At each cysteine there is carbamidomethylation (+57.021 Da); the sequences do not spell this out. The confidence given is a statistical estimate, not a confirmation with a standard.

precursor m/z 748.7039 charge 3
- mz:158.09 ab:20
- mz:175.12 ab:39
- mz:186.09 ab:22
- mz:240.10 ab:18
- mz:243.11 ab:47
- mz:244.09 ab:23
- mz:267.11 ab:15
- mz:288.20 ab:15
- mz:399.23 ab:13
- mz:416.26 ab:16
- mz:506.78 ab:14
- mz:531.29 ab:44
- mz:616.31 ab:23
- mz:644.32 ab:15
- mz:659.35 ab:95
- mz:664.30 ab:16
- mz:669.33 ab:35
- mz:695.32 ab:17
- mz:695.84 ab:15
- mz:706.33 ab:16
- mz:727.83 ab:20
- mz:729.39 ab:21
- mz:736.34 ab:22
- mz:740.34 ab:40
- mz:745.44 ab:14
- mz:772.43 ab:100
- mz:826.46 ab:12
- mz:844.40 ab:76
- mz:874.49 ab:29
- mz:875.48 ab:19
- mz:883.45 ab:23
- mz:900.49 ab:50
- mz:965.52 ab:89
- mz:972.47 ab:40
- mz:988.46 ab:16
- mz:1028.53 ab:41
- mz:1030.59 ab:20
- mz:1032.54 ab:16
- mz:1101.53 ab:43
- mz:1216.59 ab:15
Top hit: ERTQTLDQENQQLQDQLR picked at isotope +1
Confidence in the match: 90%
Competing matches: -
Elemental formula: C90H151N31O36
Backbone bonds with an ion: 13 of 17
Protein: Kinesin-like protein KIFC1 (KIFC1, Q9BW19)
Protein positions: 155-172
Organism: Homo sapiens
Order taken from the database: E1-T5
Fragment ions: 158.09 [y1-NH3], 175.12 [y1], 243.11 [internal NQ], 244.09 [internal DQ], 288.20 [y2], 399.23 [y3-NH3], 416.26 [y3], 531.29 [y4], 616.31 [b5], 659.35 [y5], 727.83 [b12-NH3 2+], 729.39 [b6], 736.34 [b12 2+], 772.43 [y6], 844.40 [b7], 883.45 [y7-NH3], 900.49 [y7], 972.47 [b8], 1028.53 [y8], 1101.53 [b9]

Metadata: Taxon: Homo sapiens. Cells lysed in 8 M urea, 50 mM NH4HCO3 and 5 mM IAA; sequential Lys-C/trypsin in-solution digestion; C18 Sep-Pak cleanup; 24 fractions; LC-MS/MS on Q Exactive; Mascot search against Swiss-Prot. Sample conditions: run type: fraction series; strain: Hep3B; material: cells; health: hepatocellular carcinoma; method: Q Exactive, data-dependent LC-MS/MS; fraction: fraction 20. Fragmented using HCD.